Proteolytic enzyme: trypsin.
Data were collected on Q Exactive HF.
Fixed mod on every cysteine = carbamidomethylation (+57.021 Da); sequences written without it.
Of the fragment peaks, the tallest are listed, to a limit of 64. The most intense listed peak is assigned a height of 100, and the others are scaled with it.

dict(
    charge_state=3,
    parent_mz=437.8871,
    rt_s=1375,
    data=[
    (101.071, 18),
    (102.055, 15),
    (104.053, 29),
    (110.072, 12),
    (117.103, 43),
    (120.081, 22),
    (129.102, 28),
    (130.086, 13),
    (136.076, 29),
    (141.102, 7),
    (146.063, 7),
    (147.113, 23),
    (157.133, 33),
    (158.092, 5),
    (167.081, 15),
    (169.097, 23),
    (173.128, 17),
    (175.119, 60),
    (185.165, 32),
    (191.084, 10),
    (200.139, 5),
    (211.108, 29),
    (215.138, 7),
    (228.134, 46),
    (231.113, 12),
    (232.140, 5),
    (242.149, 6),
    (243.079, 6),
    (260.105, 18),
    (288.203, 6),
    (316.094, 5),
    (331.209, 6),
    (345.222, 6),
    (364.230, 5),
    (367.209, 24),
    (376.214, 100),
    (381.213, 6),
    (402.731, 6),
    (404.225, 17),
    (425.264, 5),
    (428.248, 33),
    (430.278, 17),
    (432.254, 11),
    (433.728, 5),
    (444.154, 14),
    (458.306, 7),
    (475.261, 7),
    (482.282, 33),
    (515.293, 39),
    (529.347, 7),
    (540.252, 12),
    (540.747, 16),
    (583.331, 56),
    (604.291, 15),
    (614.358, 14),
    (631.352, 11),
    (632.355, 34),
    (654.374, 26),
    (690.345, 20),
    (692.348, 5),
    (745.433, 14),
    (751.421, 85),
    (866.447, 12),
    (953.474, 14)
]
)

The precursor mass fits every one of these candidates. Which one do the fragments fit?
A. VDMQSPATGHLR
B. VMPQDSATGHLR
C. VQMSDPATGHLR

Candidate C: VQMSDPATGHLR.

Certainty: secure, 99%
Assignments: imm(Q) (101.07), imm(M) (104.05), imm(H) (110.07), internal PA-CO (141.10), y1-NH3 (158.09), internal PA (169.10), y1 (175.12), a2 (200.14), b2-NH3 (211.11), b2 (228.13), internal QM (260.11), y2 (288.20), y7-H2O++ (367.21), y7++ (376.21), y3 (425.26), y8++ (433.73), y4 (482.28), y5 (583.33), y6 (654.37), y7 (751.42), y8 (866.45), y9 (953.47)